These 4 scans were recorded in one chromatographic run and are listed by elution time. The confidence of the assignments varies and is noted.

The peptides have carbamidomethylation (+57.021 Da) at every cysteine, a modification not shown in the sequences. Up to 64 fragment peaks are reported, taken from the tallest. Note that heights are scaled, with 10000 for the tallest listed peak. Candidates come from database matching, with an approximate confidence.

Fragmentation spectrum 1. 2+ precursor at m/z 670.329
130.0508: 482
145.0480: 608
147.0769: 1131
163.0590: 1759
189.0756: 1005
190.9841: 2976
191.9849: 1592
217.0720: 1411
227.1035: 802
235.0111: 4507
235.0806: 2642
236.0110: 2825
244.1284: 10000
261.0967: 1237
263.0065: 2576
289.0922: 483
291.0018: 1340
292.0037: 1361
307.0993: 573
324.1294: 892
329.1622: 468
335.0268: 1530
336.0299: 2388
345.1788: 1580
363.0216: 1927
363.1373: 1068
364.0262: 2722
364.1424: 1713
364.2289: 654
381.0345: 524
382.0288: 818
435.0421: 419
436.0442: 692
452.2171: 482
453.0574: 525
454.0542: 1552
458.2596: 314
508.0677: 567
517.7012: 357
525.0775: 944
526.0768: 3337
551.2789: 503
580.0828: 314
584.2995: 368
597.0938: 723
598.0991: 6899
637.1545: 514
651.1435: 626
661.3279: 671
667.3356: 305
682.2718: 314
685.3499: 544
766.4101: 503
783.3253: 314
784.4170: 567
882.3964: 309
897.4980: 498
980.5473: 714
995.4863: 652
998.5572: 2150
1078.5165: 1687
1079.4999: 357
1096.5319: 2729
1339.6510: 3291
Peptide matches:
* S(+79.97)KSIDATVLTPQ (50%)
* SKS(+79.97)IDATVLTPQ (35%)
* SKSIDAT(+79.97)VLTPQ (10%)
The doubt is over which residue is modified.
Observed mass: 1338.643 Da
Peak assignments (top candidate):
y1-NH3 130.0508
y1 147.0769
y2-NH3 227.1035
y2 244.1284
y3 345.1788
y4 458.2596
b6-H3PO4 584.2995
precursor-H2O^2 661.3279
b6 682.2718
b7-H3PO4 685.3499
b7 783.3253
b8-H3PO4 784.4170
b8 882.3964
b9-H3PO4 897.4980
b9 995.4863
b10-H3PO4 998.5572
b10-H2O 1078.5165
b10-NH3 1079.4999
b10 1096.5319
precursor 1339.6510

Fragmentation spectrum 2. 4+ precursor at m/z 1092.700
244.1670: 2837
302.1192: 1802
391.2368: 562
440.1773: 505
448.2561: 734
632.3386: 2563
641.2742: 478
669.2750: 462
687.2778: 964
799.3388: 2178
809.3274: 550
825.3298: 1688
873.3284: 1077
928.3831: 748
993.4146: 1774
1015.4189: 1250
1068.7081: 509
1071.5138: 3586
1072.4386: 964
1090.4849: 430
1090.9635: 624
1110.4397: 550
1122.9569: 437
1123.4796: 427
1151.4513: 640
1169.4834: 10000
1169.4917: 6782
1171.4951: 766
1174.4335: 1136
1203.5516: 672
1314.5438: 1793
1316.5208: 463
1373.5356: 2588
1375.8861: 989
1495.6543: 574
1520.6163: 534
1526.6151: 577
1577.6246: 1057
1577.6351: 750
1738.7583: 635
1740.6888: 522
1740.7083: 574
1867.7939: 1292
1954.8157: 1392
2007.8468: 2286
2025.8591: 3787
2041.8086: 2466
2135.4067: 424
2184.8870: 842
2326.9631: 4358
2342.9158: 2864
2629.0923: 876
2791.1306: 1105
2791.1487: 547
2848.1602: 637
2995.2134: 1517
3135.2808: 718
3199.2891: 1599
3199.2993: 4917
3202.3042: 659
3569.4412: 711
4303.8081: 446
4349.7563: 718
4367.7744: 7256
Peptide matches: none found
Observed mass: 4366.771 Da

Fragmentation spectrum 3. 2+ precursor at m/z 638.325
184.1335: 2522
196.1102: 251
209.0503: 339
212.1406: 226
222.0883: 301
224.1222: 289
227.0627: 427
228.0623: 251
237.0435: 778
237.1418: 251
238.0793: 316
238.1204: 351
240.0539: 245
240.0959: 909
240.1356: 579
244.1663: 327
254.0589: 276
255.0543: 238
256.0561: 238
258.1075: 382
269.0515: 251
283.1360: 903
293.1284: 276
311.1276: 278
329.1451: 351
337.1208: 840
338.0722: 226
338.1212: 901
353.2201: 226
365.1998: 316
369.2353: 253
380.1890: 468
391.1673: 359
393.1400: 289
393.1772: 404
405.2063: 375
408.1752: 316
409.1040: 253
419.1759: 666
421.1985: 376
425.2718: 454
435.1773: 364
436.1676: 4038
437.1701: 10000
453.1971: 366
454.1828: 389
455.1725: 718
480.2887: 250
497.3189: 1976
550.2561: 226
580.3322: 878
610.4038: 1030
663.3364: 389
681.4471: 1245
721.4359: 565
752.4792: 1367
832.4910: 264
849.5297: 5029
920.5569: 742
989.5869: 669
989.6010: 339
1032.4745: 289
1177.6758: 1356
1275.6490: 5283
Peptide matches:
* S(+79.97)TSAPAALPRPK (65%)
* ST(+79.97)SAPAALPRPK (25%)
* STS(+79.97)APAALPRPK (10%)
The doubt is over which residue is modified.
Observed mass: 1274.635 Da
Peak assignments (top candidate):
internal APA 240.1356
y2 244.1663
b3-H3PO4 258.1075
b2 269.0515
b4-H3PO4 329.1451
b3-H2O 338.0722
internal PAAL 353.2201
b4-H2O 409.1040
y8^2 425.2718
y4-NH3 480.2887
y4 497.3189
y5 610.4038
y6 681.4471
y7 752.4792
y8-NH3 832.4910
y8 849.5297
y9 920.5569
y10-H2O 989.5869
b10 1032.4745
precursor 1275.6490

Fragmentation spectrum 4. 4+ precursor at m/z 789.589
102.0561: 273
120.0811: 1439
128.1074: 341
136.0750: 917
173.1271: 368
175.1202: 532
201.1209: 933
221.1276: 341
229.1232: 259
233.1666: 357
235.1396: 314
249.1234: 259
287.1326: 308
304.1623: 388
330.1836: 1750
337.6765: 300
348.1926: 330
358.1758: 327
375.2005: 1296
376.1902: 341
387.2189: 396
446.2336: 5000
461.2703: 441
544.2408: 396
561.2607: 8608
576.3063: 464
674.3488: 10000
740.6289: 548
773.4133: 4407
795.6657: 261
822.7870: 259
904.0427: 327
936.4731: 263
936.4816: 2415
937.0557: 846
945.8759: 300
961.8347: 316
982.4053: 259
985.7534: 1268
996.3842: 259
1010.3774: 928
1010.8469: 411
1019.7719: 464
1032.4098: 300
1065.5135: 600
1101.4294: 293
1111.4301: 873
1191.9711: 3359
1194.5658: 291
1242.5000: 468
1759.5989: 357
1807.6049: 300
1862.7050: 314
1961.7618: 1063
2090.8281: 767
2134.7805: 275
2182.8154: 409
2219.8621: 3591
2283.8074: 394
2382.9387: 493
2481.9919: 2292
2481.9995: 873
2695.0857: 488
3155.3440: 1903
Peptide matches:
* VTFLDGETGAENVVECSDEEYVLDAAER with a calcium ion in place of two protons (+37.947 Da); the site is not settled (90%)
Observed mass: 3154.327 Da
Peak assignments:
imm(E) 102.0561
imm(F) 120.0811
imm(Y) 136.0750
a2 173.1271
y1 175.1202
b2 201.1209
internal TF-CO 221.1276
internal TF 249.1234
y2-NH3 287.1326
y2 304.1623
b3-H2O 330.1836
y6^2 337.6765
b3 348.1926
y3-NH3 358.1758
y3 375.2005
internal FLD 376.1902
y7^2 387.2189
y4 446.2336
b4 461.2703
y5-NH3 544.2408
y5 561.2607
b5 576.3063
y6 674.3488
y7 773.4133
y8 936.4816
y9 1065.5135
y10 1194.5658
b18 1961.7618
b19 2090.8281
b20 2219.8621
b21 2382.9387
b22 2481.9919
y24 2695.0857
precursor 3155.3440

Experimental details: The study looks for phosphoproteins that act downstream of SnRK2 protein kinases in abscisic acid (ABA) signalling in the moss Physcomitrella patens. Phosphoproteomes of a SnRK2 quadruple knockout mutant were measured by label-free LC-MS/MS, presumably alongside wild type. The sample: organism: Physcomitrella patens. The digest was prepared with trypsin. Instrument of acquisition: TripleTOF 5600.